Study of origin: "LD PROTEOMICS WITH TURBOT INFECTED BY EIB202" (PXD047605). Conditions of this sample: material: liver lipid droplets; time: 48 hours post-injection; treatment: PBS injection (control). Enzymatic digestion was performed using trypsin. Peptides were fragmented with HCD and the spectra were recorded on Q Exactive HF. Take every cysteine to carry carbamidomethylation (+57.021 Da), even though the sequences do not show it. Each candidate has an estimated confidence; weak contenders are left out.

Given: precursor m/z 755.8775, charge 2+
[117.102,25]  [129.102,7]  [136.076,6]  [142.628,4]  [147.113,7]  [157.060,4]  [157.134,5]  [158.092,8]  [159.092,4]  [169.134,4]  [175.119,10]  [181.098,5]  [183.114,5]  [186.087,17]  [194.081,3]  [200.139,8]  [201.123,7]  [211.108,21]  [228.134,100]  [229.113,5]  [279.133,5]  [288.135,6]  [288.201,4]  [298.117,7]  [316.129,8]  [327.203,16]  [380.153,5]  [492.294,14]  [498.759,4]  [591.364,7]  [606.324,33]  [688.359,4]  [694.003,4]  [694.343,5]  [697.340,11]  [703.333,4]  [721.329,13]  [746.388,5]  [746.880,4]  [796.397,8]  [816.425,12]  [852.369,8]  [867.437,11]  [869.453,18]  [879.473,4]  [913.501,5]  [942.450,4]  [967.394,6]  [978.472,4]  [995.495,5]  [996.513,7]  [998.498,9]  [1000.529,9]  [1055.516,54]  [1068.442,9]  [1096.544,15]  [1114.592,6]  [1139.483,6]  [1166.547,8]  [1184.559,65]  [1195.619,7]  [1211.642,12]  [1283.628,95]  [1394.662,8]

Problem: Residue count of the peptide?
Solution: 13 residues.

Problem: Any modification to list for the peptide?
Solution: The answer is no.

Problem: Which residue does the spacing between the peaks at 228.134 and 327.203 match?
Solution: Taking the difference yields 99.069, in agreement with valine (V), residue mass 99.068.

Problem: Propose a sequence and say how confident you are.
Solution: VQVEGEDYVGFLR (0.99)

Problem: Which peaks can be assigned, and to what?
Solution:
y1: 175.119
y2: 288.201
y4: 492.294
y5: 591.364
y7: 869.453
y8: 998.498
y9: 1055.516
y10: 1184.559
y11: 1283.628
b2: 228.134
b3: 327.203
y1-NH3: 158.092
y10-H2O: 1166.547
y12-NH3: 1394.662
y12-H2O^2+: 697.340
b2-NH3: 211.108
a2: 200.139
precursor-H2O^2+: 746.880
imm(Y): 136.076
Probable second peptide in the scan: IPSAVGYQPTLATDMGTMQER (3+), giving y6 721.329, b8 816.425, y7 852.369, y8 967.394, y9 1068.442, y10 1139.483